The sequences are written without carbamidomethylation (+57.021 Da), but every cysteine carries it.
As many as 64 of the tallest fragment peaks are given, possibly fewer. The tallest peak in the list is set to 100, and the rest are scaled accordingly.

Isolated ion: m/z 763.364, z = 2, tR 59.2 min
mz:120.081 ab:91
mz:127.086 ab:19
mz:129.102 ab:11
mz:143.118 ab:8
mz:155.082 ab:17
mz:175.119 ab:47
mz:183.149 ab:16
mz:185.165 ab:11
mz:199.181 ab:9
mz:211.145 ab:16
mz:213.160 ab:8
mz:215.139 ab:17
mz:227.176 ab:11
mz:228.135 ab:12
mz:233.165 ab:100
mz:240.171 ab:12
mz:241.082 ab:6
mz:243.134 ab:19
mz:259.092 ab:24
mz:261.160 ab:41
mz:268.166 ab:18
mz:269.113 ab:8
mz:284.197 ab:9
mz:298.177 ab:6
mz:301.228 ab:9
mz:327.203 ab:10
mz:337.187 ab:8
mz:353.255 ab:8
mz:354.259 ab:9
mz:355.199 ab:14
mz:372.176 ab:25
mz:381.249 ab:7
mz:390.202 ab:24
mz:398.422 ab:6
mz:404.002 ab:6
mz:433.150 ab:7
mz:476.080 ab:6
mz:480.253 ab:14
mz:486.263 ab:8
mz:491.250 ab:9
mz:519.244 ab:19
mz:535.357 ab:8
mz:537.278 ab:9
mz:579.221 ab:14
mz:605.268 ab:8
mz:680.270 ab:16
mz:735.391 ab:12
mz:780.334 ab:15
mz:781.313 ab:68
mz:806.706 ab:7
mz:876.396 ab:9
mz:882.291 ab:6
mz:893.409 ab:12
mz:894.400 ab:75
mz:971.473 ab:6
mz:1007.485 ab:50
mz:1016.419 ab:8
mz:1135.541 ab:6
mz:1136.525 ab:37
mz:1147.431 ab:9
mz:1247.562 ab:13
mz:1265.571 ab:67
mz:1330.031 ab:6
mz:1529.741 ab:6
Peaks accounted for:
175.119 y1
579.221 y4
680.270 y5
781.313 y6
894.400 y7
1007.485 y8
1136.525 y9
1265.571 y10
261.160 b2
390.202 b3
519.244 b4
433.150 y3-NH3
876.396 y7-H2O
1247.562 y10-H2O
233.165 a2
491.250 a4
199.181 internal-LL-CO
215.139 internal-LT
227.176 internal-LL
241.082 internal-EE-H2O
243.134 internal-LE
259.092 internal-EE
372.176 internal-LEE
120.081 immonium F
Candidate sequences:
#1 FLEELLTTQ[Deamidated]CDR: almost certain
PTMs: deamidation on Q9
Share of listed intensity explained: 67%
Bonds covered: 8 of 11
Protein's organism: Homo sapiens
Measured neutral mass: 1524.713 Da

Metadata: The sample is from Homo sapiens. The sample: clinical group: histologically normal; time: adult; material: esophagus; extract: basic reversed-phase peptide fractionation; method: basic reversed-phase fractionation, LTQ Orbitrap Elite; fraction: 01. Protease used: trypsin. Note that fragmentation was by HCD.